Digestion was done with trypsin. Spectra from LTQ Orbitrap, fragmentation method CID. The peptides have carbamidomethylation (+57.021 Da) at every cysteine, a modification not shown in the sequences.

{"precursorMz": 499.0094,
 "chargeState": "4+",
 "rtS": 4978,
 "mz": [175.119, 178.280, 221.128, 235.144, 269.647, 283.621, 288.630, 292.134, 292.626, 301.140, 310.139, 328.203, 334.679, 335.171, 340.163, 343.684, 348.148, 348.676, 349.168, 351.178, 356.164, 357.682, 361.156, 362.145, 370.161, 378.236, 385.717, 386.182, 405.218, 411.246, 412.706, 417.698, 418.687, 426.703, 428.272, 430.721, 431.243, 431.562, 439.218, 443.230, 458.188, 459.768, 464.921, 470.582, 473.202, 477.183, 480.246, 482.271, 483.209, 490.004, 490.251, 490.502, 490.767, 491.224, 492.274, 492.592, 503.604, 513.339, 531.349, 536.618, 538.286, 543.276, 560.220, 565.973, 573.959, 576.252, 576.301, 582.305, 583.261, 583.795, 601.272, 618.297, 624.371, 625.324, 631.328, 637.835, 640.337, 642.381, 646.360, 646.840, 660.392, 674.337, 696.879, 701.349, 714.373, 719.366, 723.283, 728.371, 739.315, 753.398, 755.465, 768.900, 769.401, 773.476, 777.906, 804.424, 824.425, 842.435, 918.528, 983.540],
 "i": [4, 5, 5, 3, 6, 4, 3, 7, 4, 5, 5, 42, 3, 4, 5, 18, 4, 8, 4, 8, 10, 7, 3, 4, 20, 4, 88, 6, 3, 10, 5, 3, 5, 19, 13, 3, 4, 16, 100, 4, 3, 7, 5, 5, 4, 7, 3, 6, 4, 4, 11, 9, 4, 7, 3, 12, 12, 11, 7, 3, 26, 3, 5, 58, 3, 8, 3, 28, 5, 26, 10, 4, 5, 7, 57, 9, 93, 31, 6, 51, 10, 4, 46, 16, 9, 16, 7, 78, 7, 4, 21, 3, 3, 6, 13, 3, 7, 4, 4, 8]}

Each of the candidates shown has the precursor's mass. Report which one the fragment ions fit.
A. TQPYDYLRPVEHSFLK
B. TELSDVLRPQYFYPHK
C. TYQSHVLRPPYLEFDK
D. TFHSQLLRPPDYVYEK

Selected: D, TFHSQLLRPPDYVYEK.

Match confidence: 99%
Peak identities: 221.128 [a2]; 269.647 [y4++]; 292.134 [b5-H2O++]; 292.626 [b5-NH3++]; 301.140 [b5++]; 310.139 [internal-PPD]; 348.676 [b6-H2O++]; 349.168 [b6-NH3++]; 351.178 [y5++]; 357.682 [b6++]; 386.182 [b3]; 405.218 [b7-H2O++]; 431.562 [b11+++]; 439.218 [y3]; 464.921 [y11+++]; 473.202 [internal-PPDY]; 492.274 [b8++]; 536.618 [y13+++]; 538.286 [y4]; 582.305 [y14+++]; 583.261 [b5-H2O]; 583.795 [y9++]; 601.272 [b5]; 631.328 [y15+++]; 637.835 [b11-H2O++]; 640.337 [y10++]; 646.840 [b11++]; 696.879 [y11++]; 701.349 [y5]; 719.366 [b12-H2O++]; 728.371 [b12++]; 768.900 [b13-H2O++]; 769.401 [b13-H2O++ 13C]; 777.906 [b13++]; 804.424 [y13++]; 983.540 [b8]